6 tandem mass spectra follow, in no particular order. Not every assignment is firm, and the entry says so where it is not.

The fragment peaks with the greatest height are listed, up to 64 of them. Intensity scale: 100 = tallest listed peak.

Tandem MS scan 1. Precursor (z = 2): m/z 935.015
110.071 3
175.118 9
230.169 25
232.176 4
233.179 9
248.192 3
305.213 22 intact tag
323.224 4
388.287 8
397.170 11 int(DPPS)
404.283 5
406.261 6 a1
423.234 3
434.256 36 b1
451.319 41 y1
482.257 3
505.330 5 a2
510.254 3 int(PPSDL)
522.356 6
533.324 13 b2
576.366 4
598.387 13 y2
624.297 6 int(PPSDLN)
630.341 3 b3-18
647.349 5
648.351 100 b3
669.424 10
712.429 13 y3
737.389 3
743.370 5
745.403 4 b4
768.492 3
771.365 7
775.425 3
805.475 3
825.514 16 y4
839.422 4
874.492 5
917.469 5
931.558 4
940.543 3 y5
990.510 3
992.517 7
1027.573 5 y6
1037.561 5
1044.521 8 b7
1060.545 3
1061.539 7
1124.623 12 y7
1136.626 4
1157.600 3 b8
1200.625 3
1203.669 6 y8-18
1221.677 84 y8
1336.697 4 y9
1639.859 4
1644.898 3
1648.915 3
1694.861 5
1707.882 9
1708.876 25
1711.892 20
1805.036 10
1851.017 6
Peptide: [TMTpro]-EVDPPSDLNFK[TMTpro] (confidence 0.99)
Chemical formula: C72[13C]14H135N15[15N]4O26

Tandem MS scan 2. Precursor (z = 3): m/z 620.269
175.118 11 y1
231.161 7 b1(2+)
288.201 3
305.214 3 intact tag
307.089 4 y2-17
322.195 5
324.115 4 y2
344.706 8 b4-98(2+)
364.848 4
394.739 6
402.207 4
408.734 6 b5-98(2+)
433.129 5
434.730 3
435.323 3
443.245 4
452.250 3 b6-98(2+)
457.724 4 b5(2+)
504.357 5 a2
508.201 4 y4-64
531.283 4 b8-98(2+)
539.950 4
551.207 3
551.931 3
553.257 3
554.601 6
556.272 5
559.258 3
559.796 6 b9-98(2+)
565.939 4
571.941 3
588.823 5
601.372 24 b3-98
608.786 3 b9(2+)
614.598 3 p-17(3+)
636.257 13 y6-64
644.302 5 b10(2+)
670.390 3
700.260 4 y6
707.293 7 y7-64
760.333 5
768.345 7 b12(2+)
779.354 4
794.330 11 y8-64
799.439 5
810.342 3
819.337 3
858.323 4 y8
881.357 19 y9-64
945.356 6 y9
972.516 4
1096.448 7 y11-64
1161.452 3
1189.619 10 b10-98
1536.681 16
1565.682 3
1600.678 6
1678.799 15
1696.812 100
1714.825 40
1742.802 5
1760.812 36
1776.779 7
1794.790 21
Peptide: [+304.2071]-RAS[+79.9663]SQSSAGAM[+15.9949]TC[+45.9877]R (confidence 0.55) / [+304.2071]-RASS[+79.9663]QSSAGAM[+15.9949]TC[+45.9877]R (confidence 0.35)
The doubt is over which residue is modified.

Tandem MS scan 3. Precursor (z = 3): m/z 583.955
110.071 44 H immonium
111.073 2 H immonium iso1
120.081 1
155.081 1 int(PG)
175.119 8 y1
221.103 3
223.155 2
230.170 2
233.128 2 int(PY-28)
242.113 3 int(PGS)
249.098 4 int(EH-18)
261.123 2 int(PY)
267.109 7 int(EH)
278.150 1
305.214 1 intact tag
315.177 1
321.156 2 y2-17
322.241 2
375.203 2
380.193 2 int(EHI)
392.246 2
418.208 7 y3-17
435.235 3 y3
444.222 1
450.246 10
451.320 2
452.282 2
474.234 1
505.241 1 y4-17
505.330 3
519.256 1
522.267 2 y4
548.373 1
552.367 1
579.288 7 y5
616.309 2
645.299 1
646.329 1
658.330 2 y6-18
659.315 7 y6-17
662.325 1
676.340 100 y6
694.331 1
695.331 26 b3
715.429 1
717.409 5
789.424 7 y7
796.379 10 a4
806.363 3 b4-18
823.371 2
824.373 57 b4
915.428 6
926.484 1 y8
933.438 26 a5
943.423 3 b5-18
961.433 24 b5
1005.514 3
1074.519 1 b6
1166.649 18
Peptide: [TMTpro]-W[Dioxidation]GDEHIPGSPYR (confidence 0.85) / none of these (confidence 0.15)
Chemical formula: C72[13C]7H113N19[15N]2O24

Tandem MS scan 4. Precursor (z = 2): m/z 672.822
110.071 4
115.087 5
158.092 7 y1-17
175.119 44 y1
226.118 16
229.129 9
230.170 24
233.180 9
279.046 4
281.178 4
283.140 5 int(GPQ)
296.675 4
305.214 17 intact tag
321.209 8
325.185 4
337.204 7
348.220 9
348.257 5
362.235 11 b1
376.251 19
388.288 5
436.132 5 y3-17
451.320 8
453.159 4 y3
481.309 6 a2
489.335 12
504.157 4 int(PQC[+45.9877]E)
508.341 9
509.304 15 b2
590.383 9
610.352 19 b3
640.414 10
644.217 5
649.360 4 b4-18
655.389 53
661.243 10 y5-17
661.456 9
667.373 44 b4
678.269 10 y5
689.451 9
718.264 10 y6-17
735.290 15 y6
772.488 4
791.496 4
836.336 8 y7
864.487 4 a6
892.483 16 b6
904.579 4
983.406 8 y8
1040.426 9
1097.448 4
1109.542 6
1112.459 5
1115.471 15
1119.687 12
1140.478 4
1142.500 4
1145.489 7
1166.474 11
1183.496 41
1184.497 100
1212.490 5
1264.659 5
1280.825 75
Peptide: [+304.2071]-GFTGPQC[+45.9877]ER (confidence 0.90)

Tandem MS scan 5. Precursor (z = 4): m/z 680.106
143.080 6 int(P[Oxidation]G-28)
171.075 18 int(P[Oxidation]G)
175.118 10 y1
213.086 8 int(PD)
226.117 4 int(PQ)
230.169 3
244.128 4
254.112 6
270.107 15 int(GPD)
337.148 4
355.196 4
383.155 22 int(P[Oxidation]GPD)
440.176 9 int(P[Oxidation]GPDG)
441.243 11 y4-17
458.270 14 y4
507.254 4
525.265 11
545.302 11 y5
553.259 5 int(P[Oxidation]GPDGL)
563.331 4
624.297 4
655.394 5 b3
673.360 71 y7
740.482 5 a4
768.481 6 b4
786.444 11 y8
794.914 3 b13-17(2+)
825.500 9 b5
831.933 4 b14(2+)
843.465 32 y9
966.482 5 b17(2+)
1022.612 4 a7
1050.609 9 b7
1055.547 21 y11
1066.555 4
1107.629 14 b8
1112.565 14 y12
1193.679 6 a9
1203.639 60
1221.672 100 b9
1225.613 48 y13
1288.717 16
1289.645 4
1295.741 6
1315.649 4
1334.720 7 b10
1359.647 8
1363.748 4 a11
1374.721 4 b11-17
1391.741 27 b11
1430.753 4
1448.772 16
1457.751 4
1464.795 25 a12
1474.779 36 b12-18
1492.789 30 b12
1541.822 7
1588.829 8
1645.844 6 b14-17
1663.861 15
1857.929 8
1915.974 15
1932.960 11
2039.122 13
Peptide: [TMTpro]-RGHIGPQGNP[Oxidation]GTP[Oxidation]GPDGLAGSP[Oxidation]GLR (confidence 0.75) / none of these (confidence 0.25)

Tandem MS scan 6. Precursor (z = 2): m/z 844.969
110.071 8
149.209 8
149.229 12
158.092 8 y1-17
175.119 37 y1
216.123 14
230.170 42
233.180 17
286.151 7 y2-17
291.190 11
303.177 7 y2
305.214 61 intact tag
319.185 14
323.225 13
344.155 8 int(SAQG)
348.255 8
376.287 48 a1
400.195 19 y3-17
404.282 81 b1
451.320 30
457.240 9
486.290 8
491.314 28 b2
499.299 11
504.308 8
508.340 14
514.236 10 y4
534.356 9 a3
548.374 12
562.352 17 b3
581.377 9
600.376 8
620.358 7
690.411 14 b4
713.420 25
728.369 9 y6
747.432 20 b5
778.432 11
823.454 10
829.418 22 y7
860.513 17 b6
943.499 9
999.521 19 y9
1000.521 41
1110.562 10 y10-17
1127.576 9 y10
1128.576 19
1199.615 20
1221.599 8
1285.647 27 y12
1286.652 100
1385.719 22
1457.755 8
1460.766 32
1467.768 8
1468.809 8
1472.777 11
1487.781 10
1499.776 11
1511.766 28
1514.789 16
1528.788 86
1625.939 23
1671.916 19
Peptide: [TMTpro]-VSAQGITLTD[Dehydrated]NQR (confidence 0.85) / none of these (confidence 0.15)
Chemical formula: C65[13C]7H122N20[15N]2O24

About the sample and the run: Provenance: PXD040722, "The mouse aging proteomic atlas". The sample was obtained from Mus musculus. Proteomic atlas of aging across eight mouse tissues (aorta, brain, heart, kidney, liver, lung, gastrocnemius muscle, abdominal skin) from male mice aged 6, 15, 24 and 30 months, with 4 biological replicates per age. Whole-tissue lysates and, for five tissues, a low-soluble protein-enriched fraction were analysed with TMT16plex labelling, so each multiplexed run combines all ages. The protein sample was treated with trypsin for digestion. Recorded on Orbitrap Fusion Lumos.